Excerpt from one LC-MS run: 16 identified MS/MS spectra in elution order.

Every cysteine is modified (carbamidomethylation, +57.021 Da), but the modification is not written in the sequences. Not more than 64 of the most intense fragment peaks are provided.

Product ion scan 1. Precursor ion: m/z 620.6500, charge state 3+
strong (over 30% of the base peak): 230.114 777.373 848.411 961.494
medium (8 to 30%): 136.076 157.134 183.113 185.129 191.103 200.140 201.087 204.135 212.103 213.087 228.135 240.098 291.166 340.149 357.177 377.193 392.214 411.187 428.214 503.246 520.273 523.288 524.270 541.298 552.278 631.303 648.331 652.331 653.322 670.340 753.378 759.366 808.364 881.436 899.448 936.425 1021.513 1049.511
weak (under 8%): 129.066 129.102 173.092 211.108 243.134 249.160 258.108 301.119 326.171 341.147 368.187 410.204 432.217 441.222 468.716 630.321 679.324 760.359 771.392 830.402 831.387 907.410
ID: QVEALETQLAEQQTSGK
Probability correct: 99%
Precursor error: +0.5 ppm
Explained peaks:
- 848.41: y8
- 777.37: y7
- 961.49: y9
- 230.11: int(TQ)
- 648.33: y6
- 670.34: b6
- 392.21: y4
- 411.19: b4-NH3
- 541.30: b5
- 291.17: y3
- 520.27: y5
- 201.09: int(EA)
- 881.44: b8-H2O
- 899.45: b8
- 428.21: b4
- 652.33: b6-H2O
- 200.14: a2
- 759.37: y7-H2O
- 340.15: b3-NH3
- 523.29: b5-H2O
- 631.30: y6-NH3
- 753.38: b7-H2O
- 524.27: b5-NH3
- 212.10: int(TQ-H2O)
- 240.10: int(EQ-H2O)
- 204.14: y2
- 357.18: b3
- 157.13: int(AL-CO)
- 503.25: y5-NH3
- 185.13: int(AL)
- 228.14: b2
- 410.20: b4-H2O
- 211.11: b2-NH3
- 771.39: b7
- 830.40: y8-H2O
- 831.39: y8-NH3
- 173.09: int(EA-CO)
- 258.11: int(EQ)
- 129.10: y1-H2O
- 630.32: y6-H2O
- 243.13: int(LE)

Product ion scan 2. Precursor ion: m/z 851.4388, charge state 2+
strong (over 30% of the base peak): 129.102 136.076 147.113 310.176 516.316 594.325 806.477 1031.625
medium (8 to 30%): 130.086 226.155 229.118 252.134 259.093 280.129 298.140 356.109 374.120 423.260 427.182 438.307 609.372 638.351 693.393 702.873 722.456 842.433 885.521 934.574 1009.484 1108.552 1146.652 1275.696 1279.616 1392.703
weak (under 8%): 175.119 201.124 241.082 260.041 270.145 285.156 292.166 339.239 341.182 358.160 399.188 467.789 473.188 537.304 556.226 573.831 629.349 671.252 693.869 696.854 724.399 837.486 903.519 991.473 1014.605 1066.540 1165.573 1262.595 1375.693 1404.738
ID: (-17.03)-QSVEEDPKLVGNLYK
Probability correct: 99%
Precursor error: +0.5 ppm
Explained peaks:
- 516.32: y9^2
- 1031.63: y9
- 310.18: y2
- 594.33: y5
- 806.48: y7
- 136.08: imm(Y)
- 147.11: y1
- 129.10: y1-H2O
- 226.16: int(PK)
- 693.39: y6
- 427.18: b4
- 298.14: b3
- 1146.65: y10
- 356.11: int(EED-H2O)
- 1279.62: b12
- 280.13: b3-H2O
- 374.12: int(EED)
- 1009.48: b9
- 229.12: int(VE)
- 130.09: y1-NH3
- 1108.55: b10
- 259.09: int(EE)
- 609.37: int(PKLVGN)
- 638.35: y11^2
- 702.87: y12^2
- 438.31: int(PKLV)
- 1275.70: y11
- 842.43: parent-H2O^2
- 1392.70: b13
- 423.26: y3
- 934.57: y8
- 556.23: b5
- 270.15: a3
- 1404.74: y12
- 671.25: b6
- 467.79: y8^2
- 339.24: int(PKL)
- 241.08: int(EE-H2O)
- 1014.61: y9-NH3
- 696.85: b13^2
- 292.17: y2-H2O
- 573.83: y10^2
- 201.12: int(VE-CO)
- 537.30: y4
- 285.16: int(GNL)
- 341.18: int(DPK)
- 399.19: a4
- 358.16: int(VEE)
- 991.47: b9-H2O
- 693.87: y12-H2O^2
- 473.19: int(VEED)
- 1262.60: b12-NH3
- 1165.57: b11
- 629.35: y11-H2O^2

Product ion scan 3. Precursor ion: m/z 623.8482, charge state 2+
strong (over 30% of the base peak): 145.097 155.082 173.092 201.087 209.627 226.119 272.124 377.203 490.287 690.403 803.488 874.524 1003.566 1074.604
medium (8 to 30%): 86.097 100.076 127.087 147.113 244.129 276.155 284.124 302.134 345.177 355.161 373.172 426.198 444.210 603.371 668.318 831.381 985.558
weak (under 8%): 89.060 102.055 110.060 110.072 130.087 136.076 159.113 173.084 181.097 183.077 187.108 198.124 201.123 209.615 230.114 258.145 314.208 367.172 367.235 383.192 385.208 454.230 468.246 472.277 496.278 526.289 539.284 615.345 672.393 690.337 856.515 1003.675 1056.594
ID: ATAEALSILTEK
Probability correct: 99%
Precursor error: +0.2 ppm
Explained peaks:
- 173.09: b2
- 874.52: y8
- 145.10: a2
- 690.40: y6
- 226.12: b3-H2O
- 803.49: y7
- 155.08: b2-H2O
- 1074.60: y10
- 201.09: int(AE)
- 1003.57: y9
- 377.20: y3
- 490.29: y4
- 272.12: int(AEA)
- 373.17: b4
- 302.13: int(TAE)
- 86.10: imm(L/I)
- 603.37: y5
- 355.16: b4-H2O
- 985.56: y9-H2O
- 426.20: b5-H2O
- 276.16: y2
- 444.21: b5
- 147.11: y1
- 244.13: b3
- 284.12: int(TAE-H2O)
- 345.18: a4
- 130.09: y1-NH3
- 258.15: y2-H2O
- 1056.59: y10-H2O
- 102.06: imm(E)
- 856.52: y8-H2O
- 314.21: int(LSI)
- 201.12: int(LS)
- 472.28: y4-H2O
- 672.39: y6-H2O
- 183.08: int(AE-H2O)
- 539.28: b6-H2O
- 385.21: int(AEAL)

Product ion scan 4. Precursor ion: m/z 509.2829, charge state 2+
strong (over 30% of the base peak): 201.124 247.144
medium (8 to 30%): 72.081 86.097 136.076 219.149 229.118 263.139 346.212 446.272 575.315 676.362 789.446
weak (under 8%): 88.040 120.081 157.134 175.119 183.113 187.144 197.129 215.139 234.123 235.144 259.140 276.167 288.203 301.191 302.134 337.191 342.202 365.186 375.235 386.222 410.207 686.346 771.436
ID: DLLTEAVTR
Probability correct: 99%
Precursor error: +1.0 ppm
Explained peaks:
- 201.12: a2
- 86.10: imm(L/I)
- 229.12: b2
- 676.36: y6
- 575.32: y5
- 72.08: imm(V)
- 789.45: y7
- 446.27: y4
- 175.12: y1
- 215.14: int(LT)
- 386.22: y7-H2O^2
- 187.14: int(LT-CO)
- 342.20: b3
- 375.24: y3
- 276.17: y2
- 771.44: y7-H2O
- 88.04: a1
- 197.13: int(LT-H2O)
- 259.14: y2-NH3
- 302.13: int(TEA)

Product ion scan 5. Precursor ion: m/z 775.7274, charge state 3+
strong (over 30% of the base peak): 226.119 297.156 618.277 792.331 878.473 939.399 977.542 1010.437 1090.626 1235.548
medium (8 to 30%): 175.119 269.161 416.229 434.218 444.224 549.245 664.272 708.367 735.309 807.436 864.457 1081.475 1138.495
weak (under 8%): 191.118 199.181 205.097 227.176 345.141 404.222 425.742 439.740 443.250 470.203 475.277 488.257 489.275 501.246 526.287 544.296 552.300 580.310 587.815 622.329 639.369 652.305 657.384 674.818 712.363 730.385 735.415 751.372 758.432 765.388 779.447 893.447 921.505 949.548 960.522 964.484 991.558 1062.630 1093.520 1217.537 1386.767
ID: LLESHQVAVIPGAAFGADDCVR
Probability correct: 99%
Precursor error: +0.9 ppm
Explained peaks:
- 977.54: b9
- 792.33: y7
- 1235.55: y12
- 1090.63: b10
- 939.40: y8
- 618.28: y12^2
- 878.47: b8
- 226.12: int(PGA)
- 297.16: int(PGAA)
- 1010.44: y9
- 807.44: b7
- 1138.50: y11
- 735.31: y6
- 708.37: b6
- 549.25: y4
- 664.27: y5
- 434.22: y3
- 1081.48: y10
- 444.22: int(PGAAF)
- 175.12: y1
- 439.74: b8^2
- 949.55: a9
- 489.28: b9^2
- 470.20: y8^2
- 580.31: b5
- 1062.63: a10
- 674.82: y13^2
- 199.18: a2
- 1217.54: y12-H2O
- 501.25: int(PGAAFG)
- 404.22: b7^2
- 205.10: int(FG)
- 443.25: b4
- 960.52: b9-NH3
- 779.45: a7
- 227.18: b2
- 1386.77: b14

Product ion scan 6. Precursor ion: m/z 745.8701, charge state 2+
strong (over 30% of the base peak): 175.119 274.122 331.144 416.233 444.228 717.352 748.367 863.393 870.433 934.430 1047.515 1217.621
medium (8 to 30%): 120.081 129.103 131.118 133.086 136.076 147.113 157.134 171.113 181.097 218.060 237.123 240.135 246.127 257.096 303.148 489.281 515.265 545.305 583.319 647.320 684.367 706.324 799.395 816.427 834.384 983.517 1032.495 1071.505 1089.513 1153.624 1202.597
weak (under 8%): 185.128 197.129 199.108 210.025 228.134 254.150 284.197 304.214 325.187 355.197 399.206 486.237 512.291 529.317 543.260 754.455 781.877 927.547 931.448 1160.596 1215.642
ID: LCGLLADTPLM(+15.99)DR
Probability correct: 99%
Precursor error: -0.8 ppm
Explained peaks:
- 331.14: b3
- 934.43: y8
- 1047.52: y9
- 863.39: y7
- 748.37: y6
- 274.12: b2
- 1217.62: y11
- 870.43: y8-CH4SO
- 416.23: a4
- 444.23: b4
- 175.12: y1
- 983.52: y9-CH4SO
- 647.32: y5
- 1153.62: y11-CH4SO
- 684.37: y6-CH4SO
- 181.10: int(TP-H2O)
- 799.40: y7-CH4SO
- 157.13: int(LA-CO)
- 246.13: a2
- 583.32: y5-CH4SO
- 171.11: int(GL)
- 218.06: int(CG)
- 303.15: a3
- 284.20: int(GLL)
- 185.13: int(LA)
- 1160.60: y10
- 199.11: int(TP)

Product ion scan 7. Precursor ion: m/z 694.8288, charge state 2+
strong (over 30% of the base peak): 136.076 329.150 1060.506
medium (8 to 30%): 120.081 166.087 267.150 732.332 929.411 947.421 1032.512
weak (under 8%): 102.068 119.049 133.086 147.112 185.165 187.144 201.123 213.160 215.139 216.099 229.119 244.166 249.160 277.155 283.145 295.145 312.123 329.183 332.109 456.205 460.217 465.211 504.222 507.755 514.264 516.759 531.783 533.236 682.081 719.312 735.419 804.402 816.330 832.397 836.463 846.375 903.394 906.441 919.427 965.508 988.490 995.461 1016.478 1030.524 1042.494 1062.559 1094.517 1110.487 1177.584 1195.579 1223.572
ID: FFSTWM(+15.99)ESLPK
Probability correct: 90%
Precursor error: -3.7 ppm
Explained peaks:
- 120.08: imm(F)
- 267.15: a2
- 465.21: b4-H2O
- 244.17: y2
- 1177.58: y10-CH4SO
- 1223.57: y10-H2O
- 1094.52: y9
- 295.15: b2
- 1030.52: y9-CH4SO
- 816.33: b6
- 147.11: y1
- 906.44: y7

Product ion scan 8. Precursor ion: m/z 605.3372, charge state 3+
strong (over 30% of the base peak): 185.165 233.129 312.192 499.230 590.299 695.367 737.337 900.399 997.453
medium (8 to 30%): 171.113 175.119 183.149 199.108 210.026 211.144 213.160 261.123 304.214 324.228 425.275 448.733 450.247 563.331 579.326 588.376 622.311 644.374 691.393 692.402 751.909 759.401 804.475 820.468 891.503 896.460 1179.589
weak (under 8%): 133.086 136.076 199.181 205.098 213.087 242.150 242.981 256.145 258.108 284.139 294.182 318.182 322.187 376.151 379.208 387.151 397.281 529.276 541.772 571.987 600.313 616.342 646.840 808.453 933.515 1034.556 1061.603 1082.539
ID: TPLLPLPWHDATSPLR
Probability correct: 99%
Precursor error: +0.6 ppm
Explained peaks:
- 590.30: y10^2
- 312.19: b3
- 695.37: y12^2
- 759.40: y7
- 1179.59: y10
- 896.46: y8
- 448.73: y8^2
- 751.91: y13^2
- 175.12: y1
- 171.11: a2
- 199.11: b2
- 644.37: y6
- 425.28: b4
- 324.23: int(PLL)
- 397.28: a4
- 541.77: y9^2
- 294.18: b3-H2O
- 808.45: y14^2
- 1082.54: y9
- 646.84: y11^2

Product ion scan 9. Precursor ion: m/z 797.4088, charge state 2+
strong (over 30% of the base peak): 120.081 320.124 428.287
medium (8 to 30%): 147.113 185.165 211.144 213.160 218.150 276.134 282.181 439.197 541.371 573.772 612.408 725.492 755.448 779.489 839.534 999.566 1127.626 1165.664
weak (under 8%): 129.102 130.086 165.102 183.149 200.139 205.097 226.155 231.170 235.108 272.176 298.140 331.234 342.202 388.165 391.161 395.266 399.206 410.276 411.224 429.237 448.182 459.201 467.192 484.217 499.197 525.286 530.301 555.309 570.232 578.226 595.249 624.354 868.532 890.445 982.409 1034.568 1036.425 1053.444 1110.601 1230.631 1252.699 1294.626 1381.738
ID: FGDFQCNIALPLAK
Probability correct: 99%
Precursor error: +0.6 ppm
Explained peaks:
- 428.29: y4
- 320.12: b3
- 120.08: imm(F)
- 612.41: y6
- 999.57: y9
- 218.15: y2
- 541.37: y5
- 439.20: a4
- 839.53: y8
- 282.18: int(ALP)
- 276.13: int(FQ)
- 147.11: y1
- 1127.63: y10
- 211.14: int(LP)
- 725.49: y7
- 205.10: b2
- 129.10: y1-H2O
- 1110.60: y10-NH3
- 459.20: int(CNIA)
- 130.09: y1-NH3
- 183.15: int(LP-CO)
- 331.23: y3
- 595.25: b5
- 1053.44: b9
- 200.14: y2-H2O
- 388.17: int(CNI)
- 467.19: b4
- 410.28: y4-H2O
- 395.27: int(IALP)
- 578.23: b5-NH3
- 1036.43: b9-NH3
- 391.16: int(DFQ)
- 982.41: b8
- 448.18: int(GDFQ)
Likely co-fragmented peptide: VLESPAELPKPMAVI, charge 2, m/z 797.45; its peaks: b2 213.16, y2 231.17, b3 342.20, b4 429.24, y5 530.30, y7 755.45, y8 868.53, y11 1165.66, y12 1252.70, y13 1381.74

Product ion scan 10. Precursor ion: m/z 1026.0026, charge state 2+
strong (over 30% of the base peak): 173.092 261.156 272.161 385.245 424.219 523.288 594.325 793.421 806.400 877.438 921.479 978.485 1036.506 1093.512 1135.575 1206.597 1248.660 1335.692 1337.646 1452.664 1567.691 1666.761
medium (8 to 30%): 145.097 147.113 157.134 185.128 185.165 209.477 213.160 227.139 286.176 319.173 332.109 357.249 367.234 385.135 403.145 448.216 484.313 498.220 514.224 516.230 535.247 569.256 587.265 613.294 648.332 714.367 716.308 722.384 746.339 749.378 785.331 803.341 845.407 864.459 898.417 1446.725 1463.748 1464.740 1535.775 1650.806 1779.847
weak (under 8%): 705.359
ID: TAVLVDDMIDTAGTLSEGSR
Probability correct: 99%
Precursor error: +0.9 ppm
Explained peaks:
- 1567.69: y15
- 1093.51: y11
- 272.16: b3
- 806.40: y8
- 1206.60: y12
- 385.25: b4
- 1666.76: y16
- 978.49: y10
- 173.09: b2
- 1337.65: y13
- 877.44: y9
- 1452.66: y14
- 535.25: y5
- 319.17: y3
- 367.23: b4-H2O
- 1779.85: y17
- 484.31: b5
- 213.16: int(VL)
- 648.33: y6
- 845.41: b8
- 714.37: b7
- 357.25: a4
- 145.10: a2
- 448.22: y4
- 185.17: int(VL-CO)
- 749.38: y7

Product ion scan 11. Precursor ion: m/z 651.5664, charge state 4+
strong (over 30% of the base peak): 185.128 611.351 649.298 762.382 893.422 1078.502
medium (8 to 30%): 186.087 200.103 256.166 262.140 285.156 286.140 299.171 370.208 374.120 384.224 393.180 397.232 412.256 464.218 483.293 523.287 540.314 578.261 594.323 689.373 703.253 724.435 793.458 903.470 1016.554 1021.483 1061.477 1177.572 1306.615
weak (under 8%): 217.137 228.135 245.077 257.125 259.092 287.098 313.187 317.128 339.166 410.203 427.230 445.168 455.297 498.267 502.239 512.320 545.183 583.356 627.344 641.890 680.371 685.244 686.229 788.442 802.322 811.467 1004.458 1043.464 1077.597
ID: AIAQVGAISAGNDEEVGQMIANAMDK
Probability correct: 99%
Precursor error: -0.1 ppm
Explained peaks:
- 649.30: y6
- 762.38: y7
- 1078.50: y10
- 893.42: y8
- 611.35: b7
- 185.13: b2
- 578.26: y5
- 186.09: int(GQ)
- 724.44: b8
- 540.31: b6
- 483.29: b5
- 1177.57: y11
- 384.22: b4
- 262.14: y2
- 464.22: y4
- 393.18: y3
- 200.10: int(AQ)
- 1061.48: y10-NH3
- 793.46: b9-H2O
- 299.17: int(AQV)
- 285.16: int(QVG)
- 1021.48: y9
- 286.14: int(EVG)
- 374.12: int(DEE)
- 594.32: b7-NH3
- 523.29: b6-NH3
- 256.17: b3
- 370.21: int(IANA)
- 1306.62: y12
- 412.26: int(IAQV)
- 502.24: y9-H2O^2
- 313.19: int(IAQ)
- 257.13: int(ANA)
- 245.08: int(DE)
- 811.47: b9
- 583.36: a7
- 317.13: int(GQM)
- 1004.46: y9-NH3
- 287.10: int(GND)
- 259.09: int(EE)
- 228.14: int(QV)
- 455.30: a5
- 512.32: a6

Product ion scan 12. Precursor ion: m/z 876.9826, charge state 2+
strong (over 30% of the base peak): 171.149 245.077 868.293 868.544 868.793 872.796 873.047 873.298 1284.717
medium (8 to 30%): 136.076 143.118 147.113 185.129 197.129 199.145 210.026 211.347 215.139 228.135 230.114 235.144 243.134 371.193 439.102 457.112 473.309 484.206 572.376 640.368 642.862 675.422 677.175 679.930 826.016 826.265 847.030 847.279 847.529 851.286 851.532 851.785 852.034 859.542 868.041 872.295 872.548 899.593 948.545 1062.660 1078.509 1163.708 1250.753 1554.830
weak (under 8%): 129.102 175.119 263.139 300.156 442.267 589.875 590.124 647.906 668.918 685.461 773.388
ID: VVGSCSTYTLLVNLVK
Probability correct: 90%
Precursor error: +0.8 ppm
Explained peaks:
- 171.15: a2
- 136.08: imm(Y)
- 199.15: b2
- 1062.66: y9
- 1554.83: y14
- 147.11: y1
- 1163.71: y10
- 473.31: y4
- 572.38: y5
- 899.59: y8
- 685.46: y6
- 129.10: y1-H2O

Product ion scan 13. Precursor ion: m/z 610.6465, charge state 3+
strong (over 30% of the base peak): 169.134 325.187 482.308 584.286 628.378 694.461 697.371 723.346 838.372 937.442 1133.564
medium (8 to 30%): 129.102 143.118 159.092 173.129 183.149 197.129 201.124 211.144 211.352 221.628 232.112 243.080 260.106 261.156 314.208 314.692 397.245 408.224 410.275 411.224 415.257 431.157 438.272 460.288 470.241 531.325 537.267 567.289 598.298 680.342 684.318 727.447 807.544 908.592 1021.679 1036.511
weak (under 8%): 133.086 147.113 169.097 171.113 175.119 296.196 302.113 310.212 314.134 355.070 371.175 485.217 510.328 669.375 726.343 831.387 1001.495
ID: VCPINLPVVDWEFNK
Probability correct: 99%
Precursor error: -0.3 ppm
Explained peaks:
- 325.19: int(PIN)
- 697.37: b6
- 937.44: y7
- 1133.56: y9
- 723.35: y5
- 584.29: b5
- 838.37: y6
- 260.11: b2
- 408.22: y3
- 438.27: int(PINL)
- 1036.51: y8
- 261.16: y2
- 159.09: imm(W)
- 537.27: y4
- 567.29: y9^2
- 129.10: y1-H2O
- 680.34: b6-NH3
- 411.22: int(PVVD)
- 431.16: int(DWE)
- 232.11: a2
- 470.24: b4
- 296.20: int(PVV)
- 669.38: a6
- 371.18: int(CPI)
- 485.22: int(CPIN)
- 147.11: y1
- 726.34: int(PVVDWE)
- 310.21: int(LPV)

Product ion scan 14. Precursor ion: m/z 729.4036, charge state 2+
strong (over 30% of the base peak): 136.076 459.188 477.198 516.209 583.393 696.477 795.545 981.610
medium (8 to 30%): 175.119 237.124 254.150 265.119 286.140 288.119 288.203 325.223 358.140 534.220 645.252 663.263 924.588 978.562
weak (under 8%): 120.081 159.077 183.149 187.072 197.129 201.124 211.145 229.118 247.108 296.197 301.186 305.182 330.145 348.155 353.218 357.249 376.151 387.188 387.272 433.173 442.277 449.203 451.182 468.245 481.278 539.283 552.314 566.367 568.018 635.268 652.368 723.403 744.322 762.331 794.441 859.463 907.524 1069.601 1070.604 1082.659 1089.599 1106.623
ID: (-17.03)-QTYTGEVLPVVIR
Probability correct: 99%
Precursor error: +0.0 ppm
Explained peaks:
- 583.39: y5
- 696.48: y6
- 795.55: y7
- 981.61: y9
- 136.08: imm(Y)
- 477.20: b4
- 516.21: b5-H2O
- 459.19: b4-H2O
- 663.26: b6
- 288.12: int(TGE)
- 924.59: y8
- 175.12: y1
- 534.22: b5
- 237.12: int(TY-CO)
- 288.20: y2
- 645.25: b6-H2O
- 286.14: int(GEV)
- 358.14: b3-H2O
- 265.12: int(TY)
- 387.27: y3
- 449.20: a4
- 1082.66: y10
- 387.19: int(TGEV)
- 197.13: int(PV)
- 159.08: int(TG)
- 376.15: b3
- 762.33: b7
- 229.12: int(EV)
- 247.11: int(TY-H2O)
- 296.20: int(PVV)
- 187.07: int(GE)
- 566.37: y5-NH3
- 451.18: int(YTGE)
- 211.15: int(LP)
- 635.27: a6
- 744.32: b7-H2O
- 183.15: int(LP-CO)
- 201.12: int(EV-CO)
- 348.16: a3

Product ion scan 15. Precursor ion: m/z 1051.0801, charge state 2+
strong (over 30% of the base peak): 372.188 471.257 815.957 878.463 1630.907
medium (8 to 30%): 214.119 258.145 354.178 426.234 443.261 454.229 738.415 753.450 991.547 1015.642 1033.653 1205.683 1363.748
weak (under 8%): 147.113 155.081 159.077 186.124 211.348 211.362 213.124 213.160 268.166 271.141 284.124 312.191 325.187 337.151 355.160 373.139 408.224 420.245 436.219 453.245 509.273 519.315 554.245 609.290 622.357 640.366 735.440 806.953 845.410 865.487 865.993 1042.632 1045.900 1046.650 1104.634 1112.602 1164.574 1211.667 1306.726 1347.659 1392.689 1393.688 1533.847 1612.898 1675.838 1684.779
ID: TGVNVPGIGTTIIPFDVTATK
Probability correct: 99%
Precursor error: -0.5 ppm
Explained peaks:
- 1630.91: y16
- 878.46: y8
- 471.26: b5
- 372.19: b4
- 815.96: y16^2
- 1363.75: y13
- 443.26: a5
- 426.23: int(PGIGT)
- 454.23: b5-NH3
- 991.55: y9
- 214.12: int(VN)
- 738.42: b8
- 1205.68: y11
- 354.18: b4-H2O
- 258.15: b3
- 1612.90: y16-H2O
- 1306.73: y12
- 355.16: b4-NH3
- 806.95: y16-H2O^2
- 453.25: b5-H2O
- 1533.85: y15
- 186.12: int(VN-CO)
- 420.25: y4
- 1104.63: y10
- 268.17: int(PGI)
- 155.08: int(PG)
- 519.32: y5
- 865.99: y17^2 M+1
- 271.14: int(GVN)
- 325.19: int(PGIG)
- 147.11: y1
- 159.08: b2
- 865.49: y17^2

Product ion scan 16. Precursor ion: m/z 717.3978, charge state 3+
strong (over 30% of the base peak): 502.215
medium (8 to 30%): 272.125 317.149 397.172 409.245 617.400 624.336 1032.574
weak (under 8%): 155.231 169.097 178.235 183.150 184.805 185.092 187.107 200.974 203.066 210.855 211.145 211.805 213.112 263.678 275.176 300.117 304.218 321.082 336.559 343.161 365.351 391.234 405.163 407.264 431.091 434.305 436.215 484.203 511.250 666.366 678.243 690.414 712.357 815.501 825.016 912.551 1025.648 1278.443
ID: DVGAPALPPLTPPVLPIPPSDS
Probability correct: 90%
Precursor error: +2.1 ppm
Explained peaks:
- 502.22: y5
- 272.13: b3
- 617.40: int(PPVLPI)
- 397.17: int(PPSD)
- 624.34: b7
- 1032.57: b11
- 409.25: int(PPLT)
- 405.16: y4
- 484.20: y5-H2O
- 183.15: int(LP-CO)
- 187.11: a2
- 407.26: int(PPVL)
- 343.16: b4
- 185.09: int(PS)
- 169.10: int(AP)
- 511.25: b6
- 211.15: int(LP)
- 712.36: y7
- 203.07: y2-H2O
- 300.12: int(PSD)

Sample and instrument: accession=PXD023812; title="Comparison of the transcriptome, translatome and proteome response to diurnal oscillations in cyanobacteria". Species: Synechocystis sp. PCC 6803 substr. GT-I. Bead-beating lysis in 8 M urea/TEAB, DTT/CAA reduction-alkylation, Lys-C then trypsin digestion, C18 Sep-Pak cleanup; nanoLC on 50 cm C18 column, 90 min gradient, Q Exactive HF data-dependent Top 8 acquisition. Proteolysis: trypsin. Setup: Q Exactive HF, HCD.